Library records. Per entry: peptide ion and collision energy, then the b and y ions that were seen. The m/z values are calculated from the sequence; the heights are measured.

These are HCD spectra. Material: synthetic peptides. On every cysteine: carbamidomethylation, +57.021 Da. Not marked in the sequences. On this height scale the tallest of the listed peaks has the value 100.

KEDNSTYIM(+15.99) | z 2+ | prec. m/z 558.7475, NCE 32
166.053 100 y1
258.145 1 b2
279.137 23 y2
373.172 2 b3
442.201 2 y3
487.215 2 b4
574.247 3 b5
675.294 9 b6
838.358 24 b7
951.442 15 b8

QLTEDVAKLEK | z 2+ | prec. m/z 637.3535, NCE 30
147.113 30 y1
242.150 29 b2
276.155 15 y2
343.198 3 b3
389.239 21 y3
401.737 4 y7²⁺
466.258 5 y8²⁺
516.782 25 y9²⁺
517.334 8 y4
564.301 6 b10²⁺
588.372 27 y5
687.440 27 y6
802.467 43 y7
931.509 31 y8
1032.557 100 y9
1127.594 3 b10
1145.641 12 y10

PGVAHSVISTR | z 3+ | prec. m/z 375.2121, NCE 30
155.081 11 b2
175.119 16 y1
231.627 50 b5²⁺
238.645 2 y4²⁺
254.150 13 b3
275.143 41 b6²⁺
276.167 5 y2
324.677 5 b7²⁺
325.187 17 b4
363.199 51 y3
400.225 29 y7²⁺
435.743 18 y8²⁺
462.246 11 b5
476.283 100 y4
485.277 4 y9²⁺
513.788 39 y10²⁺
549.278 6 b6
575.351 39 y5
648.346 3 b7
662.383 66 y6
799.442 9 y7
870.479 6 y8

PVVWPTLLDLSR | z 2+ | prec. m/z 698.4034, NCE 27
175.119 1 y1
197.128 37 b2
262.151 1 y2
296.197 47 b3
375.235 4 y3
457.769 9 y8²⁺
482.276 20 b4
490.262 2 y4
550.809 11 y9²⁺
579.329 2 b5
600.343 1 y10²⁺
603.346 2 y5
680.377 1 b6
716.430 2 y6
793.461 1 b7
817.478 5 y7
914.531 100 y8
1021.572 1 b9
1100.610 43 y9
1199.678 32 y10
1298.747 3 y11

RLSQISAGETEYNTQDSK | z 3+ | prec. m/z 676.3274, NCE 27
147.113 7 y1
234.145 21 y2
270.192 3 b2
299.687 5 b5²⁺
343.203 12 b6²⁺
349.172 19 y3
357.224 2 b3
378.722 4 b7²⁺
407.233 15 b8²⁺
471.754 8 b9²⁺
477.230 15 y4
485.283 33 b4
522.278 19 b10²⁺
543.241 11 y9²⁺
578.278 42 y5
586.799 6 b11²⁺
598.367 52 b5
636.273 2 y11²⁺
671.792 1 y12²⁺
685.399 40 b6
692.321 56 y6
756.436 55 b7
775.876 5 b14²⁺
813.458 39 b8
855.384 100 y7
942.500 57 b9
984.427 41 y8
1043.548 13 b10
1085.475 37 y9
1172.591 25 b11
1214.517 5 y10
1271.539 12 y11
1335.654 4 b12
1342.576 5 y12
1429.608 3 y13

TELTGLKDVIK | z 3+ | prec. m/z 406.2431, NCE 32
147.113 100 y1
231.098 34 b2
260.197 38 y2
386.750 18 y7²⁺
437.274 57 y8²⁺
493.816 24 y9²⁺
602.387 49 y5
715.471 25 y6
772.493 40 y7
873.540 34 y8

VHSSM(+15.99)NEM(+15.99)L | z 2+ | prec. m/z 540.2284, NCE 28
132.102 20 y1
237.135 57 b2
279.137 63 y2
324.167 10 b3
336.642 12 b6²⁺
401.163 79 b7²⁺
408.180 5 y3
474.681 56 b8²⁺
522.223 3 y4
558.234 31 b5
672.277 46 b6
801.320 100 b7
843.322 3 y7
948.355 43 b8

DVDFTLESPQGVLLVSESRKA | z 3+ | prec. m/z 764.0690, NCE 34
215.103 61 b2
218.150 6 y2
330.130 90 b3
374.251 2 y3
461.283 17 y4
477.198 6 b4
501.801 5 y9²⁺
578.246 7 b5
579.846 4 y11²⁺
590.326 9 y5
643.875 5 y12²⁺
677.358 60 y6
692.401 100 y13²⁺
735.917 60 y14²⁺
776.426 42 y7
800.439 38 y15²⁺
856.981 32 y16²⁺
889.510 34 y8
907.505 37 y17²⁺
981.039 11 y18²⁺
1002.594 41 y9
1038.552 11 y19²⁺
1101.663 6 y10
1158.684 22 y11
1286.743 4 y12
1383.795 12 y13